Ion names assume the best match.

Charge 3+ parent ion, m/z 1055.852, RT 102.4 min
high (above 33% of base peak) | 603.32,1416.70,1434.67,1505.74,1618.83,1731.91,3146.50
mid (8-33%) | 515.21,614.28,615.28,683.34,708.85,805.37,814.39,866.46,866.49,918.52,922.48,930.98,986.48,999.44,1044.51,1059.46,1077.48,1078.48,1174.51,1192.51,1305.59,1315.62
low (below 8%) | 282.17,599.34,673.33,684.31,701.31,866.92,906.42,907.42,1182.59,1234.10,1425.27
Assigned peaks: 603.32: y5 | 805.37: y7 +SD | 906.42: y8 +T | 1077.48: y10 +GN | 1192.51: y11 +D | 1305.59: y12 +L | 515.21: b6 | 614.28: b7 +V | 701.31: b8 +S | 814.39: b9 +L | 986.48: b11 +TA | 1505.74: b16 | 1618.83: b17 +L | 1731.91: b18 +L | 1174.51: y11-H2O | 1416.70: b15-H2O | 907.42: y8 13C
Candidate: GGVGDEVSLTAYITAALLELDGNTSDPMVEK
ID confidence: 0.90
Elemental formula: C136H221N33O51S
Theoretical neutral mass: 3164.5435 Da
Neutral mass: 3164.534 Da

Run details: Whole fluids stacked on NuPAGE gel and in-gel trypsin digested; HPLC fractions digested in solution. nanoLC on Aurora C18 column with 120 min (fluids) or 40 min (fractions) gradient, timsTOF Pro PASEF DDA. The protein sample was treated with trypsin for digestion. The mass spectrometer was timsTOF Pro.